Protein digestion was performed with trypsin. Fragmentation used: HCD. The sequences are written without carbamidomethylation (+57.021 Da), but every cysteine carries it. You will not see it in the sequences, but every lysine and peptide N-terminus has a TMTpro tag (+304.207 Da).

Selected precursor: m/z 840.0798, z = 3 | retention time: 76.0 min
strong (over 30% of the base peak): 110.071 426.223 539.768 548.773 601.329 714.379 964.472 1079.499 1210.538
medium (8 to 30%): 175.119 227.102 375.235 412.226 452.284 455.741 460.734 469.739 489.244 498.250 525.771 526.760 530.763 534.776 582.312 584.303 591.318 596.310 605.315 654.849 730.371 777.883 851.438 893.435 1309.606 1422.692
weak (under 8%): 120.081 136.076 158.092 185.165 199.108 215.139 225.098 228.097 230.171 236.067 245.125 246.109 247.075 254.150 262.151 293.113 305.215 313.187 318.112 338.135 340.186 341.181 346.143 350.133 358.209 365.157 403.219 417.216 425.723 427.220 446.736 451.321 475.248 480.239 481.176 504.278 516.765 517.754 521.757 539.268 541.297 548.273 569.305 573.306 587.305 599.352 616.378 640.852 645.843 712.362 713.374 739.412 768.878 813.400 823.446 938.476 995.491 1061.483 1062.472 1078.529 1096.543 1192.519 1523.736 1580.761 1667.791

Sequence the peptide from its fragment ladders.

From precursor m/z 840.0798 and charge 3+, the neutral mass comes to 2517.218 Da.

y series read C-terminus first; origin at water plus a proton (19.018):
y1 175.119: +156.101 = R
y2 262.151: +87.032 = S
y3 375.235: +113.084 = L/I
y4 504.278: +129.043 = E
y5 601.329: +97.051 = P
y6 730.371: +129.042 = E
y7 893.435: +163.064 = Y
y8 964.472: +71.037 = A
y9 1079.499: +115.027 = D
y10 1210.538: +131.039 = M
y11 1309.606: +99.068 = V
y12 1422.692: +113.086 = L/I
y13 1523.736: +101.044 = T
y14 1580.761: +57.025 = G
y15 1667.791: +87.030 = S
From the last y ion up to MH+: 850.43 = unidentified residues

The b series is read from the N-terminus and starts from a proton (1.007):
b1 452.284: +451.277 = F with the terminal +304.21
b2 599.352: +147.068 = F
b3 714.379: +115.027 = D
b4 851.438: +137.059 = H
b5 938.476: +87.038 = S
b6 995.491: +57.015 = G
b7 1096.543: +101.052 = T

The match is FFDHSGTLVMDAYEPEISR (calculated mass 2517.217 Da). The steps do not tell L from I, so the letters chosen there are not shown by the ladders.

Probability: 99%
What each peak is:
  175.119 y1
  262.151 y2
  375.235 y3
  504.278 y4
  601.329 y5
  730.371 y6
  893.435 y7
  964.472 y8
  1079.499 y9
  1210.538 y10
  1309.606 y11
  1422.692 y12
  1523.736 y13
  1580.761 y14
  1667.791 y15
  452.284 b1
  599.352 b2
  714.379 b3
  851.438 b4
  426.223 b4++
  938.476 b5
  469.739 b5++
  995.491 b6
  498.250 b6++
  1096.543 b7
  548.773 b7++
  605.315 b8++
  654.849 b9++
  777.883 b11++
  813.400 b12++
  158.092 y1-NH3
  245.125 y2-NH3
  358.209 y3-NH3
  584.303 y5-NH3
  712.362 y6-H2O
  1061.483 y9-H2O
  1062.472 y9-NH3
  417.216 b4-H2O++
  460.734 b5-H2O++
  489.244 b6-H2O++
  1078.529 b7-H2O
  539.768 b7-H2O++
  596.310 b8-H2O++
  645.843 b9-H2O++
  768.878 b11-H2O++
  823.446 a4
  199.108 int. EP-CO
  215.139 int. TL
  225.098 int. HS
  227.102 int. EP
  228.097 int. SGT-H2O
  246.109 int. SGT
  247.075 int. MD
  293.113 int. YE
  318.112 int. MDA
  340.186 int. PEI
  346.143 int. VMD
  350.133 int. DAY
  427.220 int. PEIS
  481.176 int. MDAY
  110.071 H immonium
  120.081 F immonium
  136.076 Y immonium
  305.215 cleaved tag